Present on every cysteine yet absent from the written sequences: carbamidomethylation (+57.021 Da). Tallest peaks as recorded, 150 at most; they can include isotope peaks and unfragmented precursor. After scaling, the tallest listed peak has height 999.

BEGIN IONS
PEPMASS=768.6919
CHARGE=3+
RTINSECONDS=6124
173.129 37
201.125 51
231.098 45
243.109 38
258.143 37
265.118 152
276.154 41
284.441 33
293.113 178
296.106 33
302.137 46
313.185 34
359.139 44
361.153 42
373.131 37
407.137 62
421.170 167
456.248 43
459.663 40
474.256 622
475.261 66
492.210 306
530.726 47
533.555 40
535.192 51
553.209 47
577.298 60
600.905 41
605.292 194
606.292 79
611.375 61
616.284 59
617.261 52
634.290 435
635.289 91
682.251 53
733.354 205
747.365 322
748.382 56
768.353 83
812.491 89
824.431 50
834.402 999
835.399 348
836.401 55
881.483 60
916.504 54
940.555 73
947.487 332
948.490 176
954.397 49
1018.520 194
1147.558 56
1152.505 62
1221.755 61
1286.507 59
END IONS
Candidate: YEQAIQCYTEAISLCPTEK
Est. probability: 0.99
PTMs: only the fixed ones
Molecular formula: C99H154N24O35S2
Monoisotopic mass: 2303.0450 Da
Intensity explained: 82%
Bonds covered: 13 of 18
Stretches of unproven order: Y1-E2, C7-T9, P16-T17, E18-K19
Assignments: 276.154 y2 | 474.256 y4 | 634.290 y5 | 747.365 y6 | 834.402 y7 | 947.487 y8 | 1018.520 y9 | 1147.558 y10 | 293.113 b2 | 421.170 b3 | 492.210 b4 | 605.292 b5 | 733.354 b6 | 258.143 y2-H2O | 456.248 y4-H2O | 616.284 y5-H2O | 617.261 y5-NH3 | 265.118 a2 | 577.298 a5 | 173.129 IS-CO internal | 201.125 IS internal | 231.098 TE internal | 302.137 TEA internal | 313.185 QAI internal | 359.139 CPT internal | 361.153 SLC internal | 553.209 QCYT internal | 475.261 y4 M+1 | 606.292 b5 M+1 | 635.289 y5 M+1 | 835.399 y7 M+1 | 836.401 y7 M+2 | 948.490 y8 M+1

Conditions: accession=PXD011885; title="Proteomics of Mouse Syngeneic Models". The sample under study is from Mus musculus. The sample: strain: MC38; tumor type: colorectal cancer; extract: membrane-enriched fraction. The sample was digested using trypsin. Fragmentation: HCD; instrument: Q Exactive.